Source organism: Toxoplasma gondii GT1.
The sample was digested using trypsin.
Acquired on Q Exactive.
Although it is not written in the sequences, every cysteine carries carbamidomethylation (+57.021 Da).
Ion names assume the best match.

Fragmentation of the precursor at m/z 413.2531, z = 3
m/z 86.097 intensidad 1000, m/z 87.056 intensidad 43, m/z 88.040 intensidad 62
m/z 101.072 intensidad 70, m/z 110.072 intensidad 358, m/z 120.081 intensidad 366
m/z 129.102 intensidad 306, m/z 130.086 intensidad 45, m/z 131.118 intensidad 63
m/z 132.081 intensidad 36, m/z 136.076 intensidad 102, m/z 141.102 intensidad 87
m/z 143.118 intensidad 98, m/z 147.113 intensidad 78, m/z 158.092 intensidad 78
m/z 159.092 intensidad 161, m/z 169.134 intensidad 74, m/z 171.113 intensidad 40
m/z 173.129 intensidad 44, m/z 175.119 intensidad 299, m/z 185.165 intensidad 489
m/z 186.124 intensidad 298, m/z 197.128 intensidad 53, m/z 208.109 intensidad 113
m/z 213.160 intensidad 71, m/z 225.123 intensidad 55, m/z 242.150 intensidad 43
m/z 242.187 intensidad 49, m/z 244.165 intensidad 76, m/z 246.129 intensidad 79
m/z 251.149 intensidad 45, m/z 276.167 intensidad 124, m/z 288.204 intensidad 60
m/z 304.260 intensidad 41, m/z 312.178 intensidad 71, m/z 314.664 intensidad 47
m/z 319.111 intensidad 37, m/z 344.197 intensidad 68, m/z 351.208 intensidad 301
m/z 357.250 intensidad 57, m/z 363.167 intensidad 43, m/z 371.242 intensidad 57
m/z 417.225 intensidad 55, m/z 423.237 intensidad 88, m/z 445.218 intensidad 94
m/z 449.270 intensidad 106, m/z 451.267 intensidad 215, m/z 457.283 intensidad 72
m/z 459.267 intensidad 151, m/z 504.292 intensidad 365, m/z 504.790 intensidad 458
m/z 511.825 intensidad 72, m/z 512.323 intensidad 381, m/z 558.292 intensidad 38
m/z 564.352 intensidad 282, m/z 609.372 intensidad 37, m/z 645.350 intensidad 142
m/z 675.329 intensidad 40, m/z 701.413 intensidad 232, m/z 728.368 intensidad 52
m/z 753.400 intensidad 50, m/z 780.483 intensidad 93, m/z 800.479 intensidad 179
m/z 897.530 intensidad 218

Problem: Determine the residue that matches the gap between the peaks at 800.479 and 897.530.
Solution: The gap is 97.051, which matches proline (P), residue mass 97.053.

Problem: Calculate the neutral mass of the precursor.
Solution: By the relation M = (m/z − 1.00728) × 3, M is 1236.737 Da.

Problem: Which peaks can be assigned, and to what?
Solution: [(86.097, "immonium L/I"), (101.072, "immonium Q"), (110.072, "immonium H"), (136.076, "immonium Y"), (158.092, "y1-NH3"), (169.134, "int PV-CO"), (175.119, "y1"), (185.165, "a2"), (197.128, "int PV"), (213.160, "b2"), (242.150, "int IQ"), (251.149, "int HL"), (288.204, "y2"), (351.208, "y5++"), (449.270, "y7++"), (451.267, "y3"), (504.790, "y8-NH3++"), (564.352, "y4"), (701.413, "y5"), (800.479, "y6"), (897.530, "y7")]

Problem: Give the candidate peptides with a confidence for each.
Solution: VIQPVHLYLR
ID confidence: firm

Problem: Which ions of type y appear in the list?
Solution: y1, y2, y3, y4, y5, y6 and y7.